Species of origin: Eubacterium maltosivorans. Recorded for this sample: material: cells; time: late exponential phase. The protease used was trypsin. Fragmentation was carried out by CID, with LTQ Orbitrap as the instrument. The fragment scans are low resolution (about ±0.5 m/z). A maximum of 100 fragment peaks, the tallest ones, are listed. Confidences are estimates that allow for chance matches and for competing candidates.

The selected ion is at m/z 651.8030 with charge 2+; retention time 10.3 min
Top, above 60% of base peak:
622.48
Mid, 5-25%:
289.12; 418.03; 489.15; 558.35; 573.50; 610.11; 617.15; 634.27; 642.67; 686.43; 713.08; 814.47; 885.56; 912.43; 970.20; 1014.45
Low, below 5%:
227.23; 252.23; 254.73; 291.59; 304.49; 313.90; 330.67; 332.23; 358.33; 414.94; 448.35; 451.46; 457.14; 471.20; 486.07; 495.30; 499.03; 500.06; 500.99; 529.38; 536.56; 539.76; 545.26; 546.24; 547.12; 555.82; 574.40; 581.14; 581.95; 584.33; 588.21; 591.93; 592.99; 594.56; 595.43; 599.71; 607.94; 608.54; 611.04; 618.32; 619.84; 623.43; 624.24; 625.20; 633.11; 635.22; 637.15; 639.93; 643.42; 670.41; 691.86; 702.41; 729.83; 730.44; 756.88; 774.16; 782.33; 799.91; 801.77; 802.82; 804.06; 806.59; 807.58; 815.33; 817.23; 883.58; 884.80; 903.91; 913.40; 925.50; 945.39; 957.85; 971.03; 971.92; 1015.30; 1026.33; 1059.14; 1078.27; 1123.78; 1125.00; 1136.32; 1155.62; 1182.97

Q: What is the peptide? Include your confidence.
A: NC(pam)EAGAISQNPK
Match confidence: 0.90

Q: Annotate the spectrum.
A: 289.12 (b2) | 358.33 (y3) | 418.03 (b3) | 489.15 (b4) | 546.24 (b5) | 547.12 (b5 isotope) | 573.50 (y5) | 574.40 (y5 isotope) | 617.15 (b6) | 642.67 (p-H2O 2+) | 686.43 (y6) | 814.47 (y8) | 815.33 (y8 isotope) | 817.23 (b8) | 885.56 (y9) | 945.39 (b9) | 1014.45 (y10) | 1015.30 (y10 isotope)

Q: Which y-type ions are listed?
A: y3, y5, y6, y8, y9 and y10.

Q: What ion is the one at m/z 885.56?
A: Ion: y9. m/z: 885.56. Corresponds to the last 9 residues (AGAISQNPK), charge 1+.

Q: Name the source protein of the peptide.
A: 4Fe-4S dicluster domain-containing protein (CPZ25_018335, A0A4P9CC56), residues 63 to 74.

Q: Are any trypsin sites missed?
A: No.